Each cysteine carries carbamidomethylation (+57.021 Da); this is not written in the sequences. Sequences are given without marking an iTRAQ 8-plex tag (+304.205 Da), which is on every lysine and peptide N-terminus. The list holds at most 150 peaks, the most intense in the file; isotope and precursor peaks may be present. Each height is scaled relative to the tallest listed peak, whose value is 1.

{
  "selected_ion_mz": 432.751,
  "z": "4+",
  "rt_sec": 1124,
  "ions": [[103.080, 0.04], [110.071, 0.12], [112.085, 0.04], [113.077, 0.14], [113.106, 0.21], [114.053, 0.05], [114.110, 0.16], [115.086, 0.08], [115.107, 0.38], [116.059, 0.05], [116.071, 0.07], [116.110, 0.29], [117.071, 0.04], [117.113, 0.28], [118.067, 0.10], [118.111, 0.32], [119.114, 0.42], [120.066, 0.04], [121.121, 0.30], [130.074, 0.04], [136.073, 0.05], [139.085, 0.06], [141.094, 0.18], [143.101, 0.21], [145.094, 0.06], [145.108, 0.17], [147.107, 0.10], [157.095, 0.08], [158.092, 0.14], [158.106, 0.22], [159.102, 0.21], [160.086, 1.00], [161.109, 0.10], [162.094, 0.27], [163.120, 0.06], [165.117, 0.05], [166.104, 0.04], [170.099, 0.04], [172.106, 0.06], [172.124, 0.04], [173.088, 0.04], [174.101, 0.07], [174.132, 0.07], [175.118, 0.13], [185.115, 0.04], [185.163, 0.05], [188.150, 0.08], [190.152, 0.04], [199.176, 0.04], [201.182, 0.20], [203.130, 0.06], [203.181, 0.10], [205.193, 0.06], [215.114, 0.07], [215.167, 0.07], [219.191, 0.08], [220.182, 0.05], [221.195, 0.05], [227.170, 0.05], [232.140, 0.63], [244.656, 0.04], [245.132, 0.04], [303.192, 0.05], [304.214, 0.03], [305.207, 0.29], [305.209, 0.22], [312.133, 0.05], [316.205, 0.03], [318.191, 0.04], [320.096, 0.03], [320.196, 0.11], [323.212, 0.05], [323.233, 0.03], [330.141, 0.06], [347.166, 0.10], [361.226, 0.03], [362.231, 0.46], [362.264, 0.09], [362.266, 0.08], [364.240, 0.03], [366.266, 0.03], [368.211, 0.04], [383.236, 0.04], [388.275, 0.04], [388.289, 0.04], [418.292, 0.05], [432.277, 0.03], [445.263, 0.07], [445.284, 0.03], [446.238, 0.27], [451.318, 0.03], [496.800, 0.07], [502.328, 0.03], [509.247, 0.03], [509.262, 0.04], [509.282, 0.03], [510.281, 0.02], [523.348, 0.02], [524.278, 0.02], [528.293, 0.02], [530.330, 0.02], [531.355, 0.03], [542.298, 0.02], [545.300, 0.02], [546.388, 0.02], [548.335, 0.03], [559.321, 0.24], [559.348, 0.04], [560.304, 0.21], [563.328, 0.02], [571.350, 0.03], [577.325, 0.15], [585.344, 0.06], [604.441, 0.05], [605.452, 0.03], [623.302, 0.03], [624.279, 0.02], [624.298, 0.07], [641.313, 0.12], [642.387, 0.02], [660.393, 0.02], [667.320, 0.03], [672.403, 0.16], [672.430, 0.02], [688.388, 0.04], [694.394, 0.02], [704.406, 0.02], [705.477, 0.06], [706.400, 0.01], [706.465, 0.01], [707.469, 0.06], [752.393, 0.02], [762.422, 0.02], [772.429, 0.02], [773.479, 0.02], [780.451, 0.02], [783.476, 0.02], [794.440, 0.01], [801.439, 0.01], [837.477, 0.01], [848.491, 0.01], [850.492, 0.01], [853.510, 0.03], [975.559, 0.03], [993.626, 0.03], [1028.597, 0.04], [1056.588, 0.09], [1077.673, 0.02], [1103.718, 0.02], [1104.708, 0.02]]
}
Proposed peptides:
  GM(ox)DKLIVDGR 99%
Modifications: oxidation on M2
Elemental formula: C60[13C]14H130N20[15N]2O22S
Share of listed intensity explained: 37%
Source protein: T-complex protein 1 subunit eta (Cct7, P80313)
Residues: 44-53
Order taken from the database: none
Peak identities:
* 113.106 = reporter
* 114.110 = reporter
* 115.107 = reporter
* 116.110 = reporter
* 117.113 = reporter
* 118.111 = reporter
* 119.114 = reporter
* 121.121 = reporter
* 158.092 = y1-17
* 175.118 = y1
* 215.114 = y2-17
* 232.140 = y2
* 330.141 = y3-17
* 347.166 = y3
* 362.231 = b1
* 446.238 = y4
* 509.262 = b2
* 542.298 = y5-17
* 559.321 = y5
* 585.344 = b5(2+)
* 624.298 = b3
* 672.403 = y6
* 1028.597 = a4
* 1056.588 = b4
* 1104.708 = y7

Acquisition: The analysed material came from Mus musculus. Experimental condition: material: cultured fibroblast cells; time: 24 h treatment; medium: DMEM with 10% fetal bovine serum; mixed in run: normal NIH-3T3 and Ras-transformed NIH-3T3 cells treated with vehicle (DMSO), geldanamycin, PU-H71 or pochoxime A. Peptides were produced with trypsin as the protease. Tandem mass spectra were obtained on TripleTOF 5600.